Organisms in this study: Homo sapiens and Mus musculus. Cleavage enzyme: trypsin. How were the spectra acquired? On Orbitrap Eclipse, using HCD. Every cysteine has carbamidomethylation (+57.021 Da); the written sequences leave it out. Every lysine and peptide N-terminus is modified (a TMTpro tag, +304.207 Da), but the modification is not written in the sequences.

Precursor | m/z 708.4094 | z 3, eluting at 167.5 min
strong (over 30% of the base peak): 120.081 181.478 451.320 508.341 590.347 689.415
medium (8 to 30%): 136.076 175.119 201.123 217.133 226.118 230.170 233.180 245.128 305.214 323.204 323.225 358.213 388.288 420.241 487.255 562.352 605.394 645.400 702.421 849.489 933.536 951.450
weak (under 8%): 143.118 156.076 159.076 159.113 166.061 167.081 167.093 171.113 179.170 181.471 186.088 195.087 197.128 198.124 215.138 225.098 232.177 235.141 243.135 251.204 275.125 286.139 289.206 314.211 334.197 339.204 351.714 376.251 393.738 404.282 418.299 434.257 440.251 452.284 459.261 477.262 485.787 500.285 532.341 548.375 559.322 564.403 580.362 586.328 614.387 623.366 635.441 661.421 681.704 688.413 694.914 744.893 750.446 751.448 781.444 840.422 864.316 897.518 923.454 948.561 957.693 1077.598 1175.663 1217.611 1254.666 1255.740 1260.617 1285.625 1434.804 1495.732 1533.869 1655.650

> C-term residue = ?
K = lysine.

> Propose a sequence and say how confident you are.
#1 DGIVPFLQ[Deamidated]VFGHGK - secure, 99%

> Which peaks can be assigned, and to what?
ion	m/z
b4	689.415
y1	451.320
b3	590.347
y2	508.341
immonium F	120.081
tag ion	305.214
y4	702.421
int. PF	245.128
y3^2	323.204
y5	849.489
b6	933.536
a3	562.352
int. PF-CO	217.133
int. PFLQ[Deamidated]	487.255
b1	420.241
int. PFL	358.213
y3	645.400
b2	477.262
b8	1175.663
y10	1434.804
int. GI	171.113
a4	661.421
y4^2	351.714
int. GH	195.087
y7	1077.598
y6	948.561
int. LQ[Deamidated]-CO	215.138
int. GI-CO	143.118
int. VP	197.128
int. GH-CO	167.093
int. LQ[Deamidated]	243.135
y11	1533.869
int. PFLQ[Deamidated]V	586.328

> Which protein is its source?
Solute carrier family 12 member 7 (SLC12A7, Q9Y666, Homo sapiens), residues 536 to 549 (shared; other genes: 2).

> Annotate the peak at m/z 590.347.
m/z 590.347 is b3: the first 3 residues (DGI), charge 1+.